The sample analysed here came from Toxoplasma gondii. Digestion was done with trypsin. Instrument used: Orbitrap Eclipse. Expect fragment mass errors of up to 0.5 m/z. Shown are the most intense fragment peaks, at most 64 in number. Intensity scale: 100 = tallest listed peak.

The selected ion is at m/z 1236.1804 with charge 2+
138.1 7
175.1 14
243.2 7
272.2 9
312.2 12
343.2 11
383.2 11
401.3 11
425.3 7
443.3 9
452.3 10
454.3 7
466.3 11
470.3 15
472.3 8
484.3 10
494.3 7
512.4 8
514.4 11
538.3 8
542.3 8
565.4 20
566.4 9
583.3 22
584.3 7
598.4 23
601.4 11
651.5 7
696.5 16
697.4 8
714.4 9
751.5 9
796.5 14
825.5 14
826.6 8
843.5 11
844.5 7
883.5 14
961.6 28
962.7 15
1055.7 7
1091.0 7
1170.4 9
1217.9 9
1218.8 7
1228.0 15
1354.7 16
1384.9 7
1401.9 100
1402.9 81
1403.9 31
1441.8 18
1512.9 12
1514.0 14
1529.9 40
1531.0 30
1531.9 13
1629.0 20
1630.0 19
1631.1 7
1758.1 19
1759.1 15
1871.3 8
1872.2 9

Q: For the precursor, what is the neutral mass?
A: Subtract 1.00728 from the m/z and multiply the result by 2: 2470.346 Da.

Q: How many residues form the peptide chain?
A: The peptide is 23 residues long.

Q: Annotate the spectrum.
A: 175.1 is y1+, 312.2 is b3-H2O+, 383.2 is b4-H2O+, 401.3 is b4+, 466.3 is y3+, 470.3 is b5-H2O+, 565.4 is y4+, 566.4 is y4+ M+1, 583.3 is b6-H2O+, 584.3 is b6-H2O+ M+1, 601.4 is b6+, 696.5 is b7-H2O+, 697.4 is b7-H2O+ M+1, 714.4 is b7+, 751.5 is y6+, 825.5 is b8-H2O+, 826.6 is b8-H2O+ M+1, 843.5 is b8+, 844.5 is b8+ M+1, 961.6 is y8+, 962.7 is y8+ M+1, 1217.9 is y11+, 1218.8 is y11+ M+1, 1354.7 is a14+, 1384.9 is y13-NH3+, 1401.9 is y13+, 1402.9 is y13+ M+1, 1512.9 is y14-NH3+, 1514.0 is y14-NH3+ M+1, 1529.9 is y14+, 1531.0 is y14+ M+1, 1629.0 is y15+, 1630.0 is y15+ M+1, 1758.1 is y16+, 1759.1 is y16+ M+1, 1871.3 is y17+, 1872.2 is y17+ M+1

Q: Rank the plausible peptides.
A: ETVASLLEVQPSGAQPLSVVYKR (firm)

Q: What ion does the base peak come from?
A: m/z 1401.9, ion y13+, the last 13 residues (PSGAQPLSVVYKR), charge 1+.

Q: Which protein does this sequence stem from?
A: Bax inhibitor 1, related protein (TGME49_255895, S8F3E8), residues 102 to 124.

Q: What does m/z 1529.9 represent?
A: That's y14+ at m/z 1529.9, in other words the last 14 residues (QPSGAQPLSVVYKR), charge 1+.

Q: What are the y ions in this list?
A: y1, y3, y4, y6, y8, y11, y13, y14, y15, y16 and y17.